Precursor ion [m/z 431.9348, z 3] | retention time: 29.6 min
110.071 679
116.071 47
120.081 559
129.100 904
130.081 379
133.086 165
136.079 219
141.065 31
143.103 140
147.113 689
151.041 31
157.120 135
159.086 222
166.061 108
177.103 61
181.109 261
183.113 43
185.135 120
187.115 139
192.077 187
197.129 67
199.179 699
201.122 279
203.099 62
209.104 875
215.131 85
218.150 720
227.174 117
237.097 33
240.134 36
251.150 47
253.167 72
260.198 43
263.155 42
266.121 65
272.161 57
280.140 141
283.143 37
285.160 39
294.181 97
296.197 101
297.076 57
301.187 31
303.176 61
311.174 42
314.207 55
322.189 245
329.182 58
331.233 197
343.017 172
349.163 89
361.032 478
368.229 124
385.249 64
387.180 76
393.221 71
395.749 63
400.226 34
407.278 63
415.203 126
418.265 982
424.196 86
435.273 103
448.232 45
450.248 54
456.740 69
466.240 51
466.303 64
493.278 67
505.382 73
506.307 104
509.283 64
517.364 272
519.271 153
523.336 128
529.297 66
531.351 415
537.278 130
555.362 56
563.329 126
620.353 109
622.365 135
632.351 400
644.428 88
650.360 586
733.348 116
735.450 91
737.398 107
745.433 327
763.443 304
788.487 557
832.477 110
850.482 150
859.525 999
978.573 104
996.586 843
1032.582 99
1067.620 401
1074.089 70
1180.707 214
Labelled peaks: y1 +K = 147.113; y2 +A = 218.150; y3 +L = 331.233; y4 +S = 418.265; y5 +I = 531.351; y6 +L = 644.428; y8 +GS = 788.487; y9 +A = 859.525; y10 +H = 996.586; y11 +A = 1067.620; y12 +I = 1180.707; b2 +LI = 227.174; b4 +AH = 435.273; b5 +A = 506.307; b6 +G = 563.329; b7 +S = 650.360; b8 +L = 763.443; y2-NH3 = 201.122; y3-NH3 = 314.207; y10-H2O = 978.573; b7-H2O = 632.351; b8-H2O = 745.433; a2 = 199.179; a4 = 407.278; a7 = 622.365; a8 = 735.450; AH-CO internal = 181.109; AH internal = 209.104; SLA internal = 272.161; AHA internal = 280.140; IAH internal = 322.189; AGSL internal = 329.182; IAHA internal = 393.221; imm H = 110.071
Top candidate: LIAHAGSLISLAK [99%]
Modifications: none | Formula: C59H104N16O16 | Calculated mass: 1292.7816 Da | Mass error: +0.7 ppm | Cleavages seen: 12 of 12 | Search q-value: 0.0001 | Precursor neutral mass: 1292.783 Da | Stretches of unproven order: none

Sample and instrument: Proteolysis was carried out with trypsin.